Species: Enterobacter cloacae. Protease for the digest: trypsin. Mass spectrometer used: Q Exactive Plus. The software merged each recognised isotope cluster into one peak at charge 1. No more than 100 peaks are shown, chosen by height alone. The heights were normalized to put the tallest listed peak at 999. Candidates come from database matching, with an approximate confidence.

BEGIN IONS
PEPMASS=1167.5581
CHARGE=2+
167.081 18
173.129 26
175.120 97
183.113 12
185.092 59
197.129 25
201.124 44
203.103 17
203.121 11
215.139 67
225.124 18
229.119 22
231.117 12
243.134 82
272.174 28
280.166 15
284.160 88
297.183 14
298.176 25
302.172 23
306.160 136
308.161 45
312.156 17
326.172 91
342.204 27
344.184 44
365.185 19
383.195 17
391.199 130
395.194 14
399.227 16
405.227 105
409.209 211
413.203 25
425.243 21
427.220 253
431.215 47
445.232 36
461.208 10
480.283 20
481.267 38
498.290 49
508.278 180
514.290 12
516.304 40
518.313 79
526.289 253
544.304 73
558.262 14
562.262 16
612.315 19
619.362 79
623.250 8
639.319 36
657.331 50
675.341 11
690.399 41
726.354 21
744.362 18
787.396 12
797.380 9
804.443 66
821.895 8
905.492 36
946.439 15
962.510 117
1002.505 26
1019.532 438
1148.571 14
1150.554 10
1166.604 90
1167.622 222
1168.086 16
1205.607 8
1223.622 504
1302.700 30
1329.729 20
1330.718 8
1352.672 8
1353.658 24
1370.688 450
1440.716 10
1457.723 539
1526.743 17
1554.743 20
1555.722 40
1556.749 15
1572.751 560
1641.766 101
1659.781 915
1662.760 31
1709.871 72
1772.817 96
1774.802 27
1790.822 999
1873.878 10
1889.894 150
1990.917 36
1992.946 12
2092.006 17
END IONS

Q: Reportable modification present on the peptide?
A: Yes, it is modified: deamidation on N8.

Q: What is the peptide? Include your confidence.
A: ELTTVMSN[Deamidated]SFGFGGTNATLVMR
Match confidence: firm, 99%

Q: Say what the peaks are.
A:
int. TV-CO	173.129
y1	175.120
int. TV-H2O	183.113
int. TT-H2O	185.092
int. TV	201.124
int. TT	203.103
int. VM-CO	203.121
a2	215.139
b2-H2O	225.124
int. VM	231.117
b2	243.134
int. TTV-H2O	284.160
int. TTV	302.172
y2	306.160
b3-H2O	326.172
b3	344.184
y3	405.227
b4-H2O	427.220
b4	445.232
a5	516.304
y4	518.313
b5-H2O	526.289
b5	544.304
y12²⁺	612.315
y5	619.362
b6-H2O	657.331
b6	675.341
y6	690.399
b7-H2O	744.362
y7	804.443
y8	905.492
y9	962.510
y10-NH3	1002.505
y10	1019.532
y12-H2O	1205.607
y12	1223.622
y13-H2O	1352.672
y13-NH3	1353.658
y13	1370.688
y14	1457.723
y15-H2O	1554.743
y15-NH3	1555.722
y15	1572.751
y16-H2O	1641.766
y16	1659.781
y17-H2O	1772.817
y17	1790.822
y18	1889.894
y20	2092.006

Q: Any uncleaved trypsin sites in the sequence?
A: No site was missed.

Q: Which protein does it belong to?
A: 3-oxoacyl-[acyl-carrier-protein] synthase 1 (fabB, A0AAW6S014), residues 380 to 401 (not unique: other genes encoding it, 2).

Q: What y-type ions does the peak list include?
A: y1, y2, y3, y4, y5, y6, y7, y8, y9, y10, y12, y13, y14, y15, y16, y17, y18 and y20.

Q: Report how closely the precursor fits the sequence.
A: Calc. m/z 1167.5589, error -0.7 ppm.